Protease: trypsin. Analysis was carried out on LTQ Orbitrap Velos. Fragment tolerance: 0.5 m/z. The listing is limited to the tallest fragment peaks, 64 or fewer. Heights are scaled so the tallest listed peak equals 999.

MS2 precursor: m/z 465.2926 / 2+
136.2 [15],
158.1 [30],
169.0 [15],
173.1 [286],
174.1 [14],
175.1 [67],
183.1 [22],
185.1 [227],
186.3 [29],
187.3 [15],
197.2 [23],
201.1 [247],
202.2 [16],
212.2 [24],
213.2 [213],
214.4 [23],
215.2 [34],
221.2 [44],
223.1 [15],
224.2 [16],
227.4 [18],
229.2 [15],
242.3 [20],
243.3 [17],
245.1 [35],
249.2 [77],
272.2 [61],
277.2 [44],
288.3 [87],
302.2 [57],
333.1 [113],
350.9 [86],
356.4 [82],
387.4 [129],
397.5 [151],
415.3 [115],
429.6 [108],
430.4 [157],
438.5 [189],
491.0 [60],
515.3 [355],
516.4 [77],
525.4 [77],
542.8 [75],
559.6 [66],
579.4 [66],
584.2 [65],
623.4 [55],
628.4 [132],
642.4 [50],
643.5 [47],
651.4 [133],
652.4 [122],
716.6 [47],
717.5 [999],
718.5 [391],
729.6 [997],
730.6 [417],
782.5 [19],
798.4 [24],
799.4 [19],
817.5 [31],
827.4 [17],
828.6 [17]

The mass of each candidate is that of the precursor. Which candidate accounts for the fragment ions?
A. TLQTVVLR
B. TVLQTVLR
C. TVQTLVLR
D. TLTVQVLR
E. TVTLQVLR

E; TVTLQVLR. Looking at matched b and y ions, we get 8 for A, 9 for B, 9 for C, 8 for D and 11 for E.

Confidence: very high
Fragment assignments: 158.1 is y1-NH3, 173.1 is a2, 175.1 is y1, 183.1 is b2-H2O, 201.1 is b2, 288.3 is y2, 302.2 is b3, 356.4 is y6-H2O^2+, 387.4 is y3, 415.3 is b4, 515.3 is y4, 516.4 is y4 iso1, 525.4 is b5-H2O, 628.4 is y5, 642.4 is b6, 729.6 is y6, 730.6 is y6 iso1